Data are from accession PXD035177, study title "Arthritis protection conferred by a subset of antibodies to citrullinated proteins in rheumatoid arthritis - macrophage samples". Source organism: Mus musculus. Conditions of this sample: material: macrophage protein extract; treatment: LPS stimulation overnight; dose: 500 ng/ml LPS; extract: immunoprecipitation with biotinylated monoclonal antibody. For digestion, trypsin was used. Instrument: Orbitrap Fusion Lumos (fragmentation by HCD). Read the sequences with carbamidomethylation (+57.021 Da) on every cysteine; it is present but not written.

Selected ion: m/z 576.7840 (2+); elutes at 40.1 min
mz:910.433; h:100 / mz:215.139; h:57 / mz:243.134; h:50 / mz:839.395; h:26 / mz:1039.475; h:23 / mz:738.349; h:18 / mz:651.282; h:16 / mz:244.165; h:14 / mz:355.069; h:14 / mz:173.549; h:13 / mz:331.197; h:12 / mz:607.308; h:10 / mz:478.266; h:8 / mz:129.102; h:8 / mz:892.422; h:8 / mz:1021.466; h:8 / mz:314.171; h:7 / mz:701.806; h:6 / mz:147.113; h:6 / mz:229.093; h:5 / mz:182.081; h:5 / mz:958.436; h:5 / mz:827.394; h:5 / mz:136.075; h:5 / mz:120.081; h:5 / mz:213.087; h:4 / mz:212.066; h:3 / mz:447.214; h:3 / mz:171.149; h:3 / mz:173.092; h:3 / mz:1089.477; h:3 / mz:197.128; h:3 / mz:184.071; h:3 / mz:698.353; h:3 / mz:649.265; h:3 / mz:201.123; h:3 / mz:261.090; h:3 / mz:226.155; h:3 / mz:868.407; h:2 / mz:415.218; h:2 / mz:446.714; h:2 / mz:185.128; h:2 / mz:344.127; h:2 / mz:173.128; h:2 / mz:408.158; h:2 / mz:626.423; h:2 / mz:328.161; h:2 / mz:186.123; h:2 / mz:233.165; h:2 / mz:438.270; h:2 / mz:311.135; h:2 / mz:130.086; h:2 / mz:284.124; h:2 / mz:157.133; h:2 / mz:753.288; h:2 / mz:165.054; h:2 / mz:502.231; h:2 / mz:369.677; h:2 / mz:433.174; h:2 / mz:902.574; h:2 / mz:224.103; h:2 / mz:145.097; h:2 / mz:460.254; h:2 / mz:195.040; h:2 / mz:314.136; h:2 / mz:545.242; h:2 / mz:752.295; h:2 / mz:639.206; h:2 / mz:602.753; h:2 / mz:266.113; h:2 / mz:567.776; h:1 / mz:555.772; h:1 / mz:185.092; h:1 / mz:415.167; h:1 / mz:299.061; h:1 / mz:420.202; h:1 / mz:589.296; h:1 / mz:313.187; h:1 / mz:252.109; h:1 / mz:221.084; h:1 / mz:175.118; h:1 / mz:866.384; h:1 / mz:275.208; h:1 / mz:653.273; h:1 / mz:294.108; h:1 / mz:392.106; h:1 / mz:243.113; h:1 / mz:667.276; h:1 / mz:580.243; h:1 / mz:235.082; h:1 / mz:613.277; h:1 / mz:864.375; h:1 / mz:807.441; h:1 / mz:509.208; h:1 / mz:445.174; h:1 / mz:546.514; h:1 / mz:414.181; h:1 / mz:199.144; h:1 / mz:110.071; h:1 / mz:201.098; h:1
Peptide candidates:
- LEATMEFSPK (99%)
PTMs: none
Chemical formula: C51H81N11O17S
Mass error: +0.2 ppm
Matched intensity: 69%
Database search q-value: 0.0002
Residues whose order the peaks leave open: none
Fragment matches:
120.081 F immonium
129.102 y(1)-H2O
130.086 y(1)-NH3
145.097 internal AT-CO
147.113 y(1)
173.092 internal AT
185.092 internal SP
215.139 a(2)
226.155 y(2)-H2O
243.134 b(2)
244.165 y(2)
261.090 internal ME
313.187 y(3)-H2O
314.171 b(3)
331.197 y(3)
369.677 y(6)²⁺
408.158 internal MEF
415.218 b(4)
420.202 y(7)²⁺
433.174 internal EATM
446.714 y(8)-H2O²⁺
460.254 y(4)-H2O
478.266 y(4)
509.208 internal TMEF
567.776 prec-H2O²⁺
589.296 y(5)-H2O
607.308 y(5)
738.349 y(6)
839.395 y(7)
892.422 y(8)-H2O
910.433 y(8)
1021.466 y(9)-H2O
1039.475 y(9)